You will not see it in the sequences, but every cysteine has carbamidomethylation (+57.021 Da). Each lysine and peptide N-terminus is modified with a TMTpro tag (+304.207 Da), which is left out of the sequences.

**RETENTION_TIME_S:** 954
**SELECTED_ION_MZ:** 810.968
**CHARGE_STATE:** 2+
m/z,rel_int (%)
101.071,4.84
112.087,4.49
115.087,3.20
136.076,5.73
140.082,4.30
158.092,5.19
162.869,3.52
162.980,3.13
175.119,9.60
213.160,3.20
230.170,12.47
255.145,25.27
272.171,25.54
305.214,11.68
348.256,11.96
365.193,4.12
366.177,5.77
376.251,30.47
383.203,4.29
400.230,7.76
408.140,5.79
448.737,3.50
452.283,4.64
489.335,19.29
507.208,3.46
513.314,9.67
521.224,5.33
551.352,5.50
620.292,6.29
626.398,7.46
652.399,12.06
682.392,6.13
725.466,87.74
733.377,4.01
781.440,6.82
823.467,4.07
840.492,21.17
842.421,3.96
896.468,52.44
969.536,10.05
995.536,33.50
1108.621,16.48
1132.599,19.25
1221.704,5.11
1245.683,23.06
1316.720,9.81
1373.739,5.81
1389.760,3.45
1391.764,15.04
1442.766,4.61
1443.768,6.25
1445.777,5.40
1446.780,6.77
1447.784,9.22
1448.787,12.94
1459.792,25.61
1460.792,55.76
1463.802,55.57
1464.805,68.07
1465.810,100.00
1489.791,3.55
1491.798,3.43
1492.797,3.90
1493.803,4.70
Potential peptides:
* ALYEDVILQPR | 99%
Monoisotopic mass: 1619.9207 Da
Share of listed intensity explained: 51%
Cleavages seen: 10 of 10
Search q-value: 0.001
Source protein: E1A-binding protein p400 (Ep400, Q8CHI8)
Protein positions: 1333-1343
Organism: Mus musculus
Stretches of unproven order: none
Assignments:
175.119	y1
272.171	y2
400.230	y3
513.314	y4
626.398	y5
725.466	y6
840.492	y7
969.536	y8
1132.599	y9
1245.683	y10
376.251	b1
489.335	b2
652.399	b3
781.440	b4
896.468	b5
995.536	b6
1108.621	b7
1221.704	b8
158.092	y1-NH3
255.145	y2-NH3
383.203	y3-NH3
823.467	y7-NH3
348.256	a1
213.160	VI internal
408.140	YED internal
507.208	YEDV internal
521.224	LYED internal
101.071	imm. Q
112.087	imm. R-NH3
136.076	imm. Y
305.214	tag ion

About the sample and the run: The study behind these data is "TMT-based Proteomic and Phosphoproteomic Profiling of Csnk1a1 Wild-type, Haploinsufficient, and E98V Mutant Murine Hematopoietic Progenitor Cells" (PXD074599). Species of origin: Mus musculus. The protein sample was treated with trypsin for digestion. Acquisition: HCD on Orbitrap Exploris 480.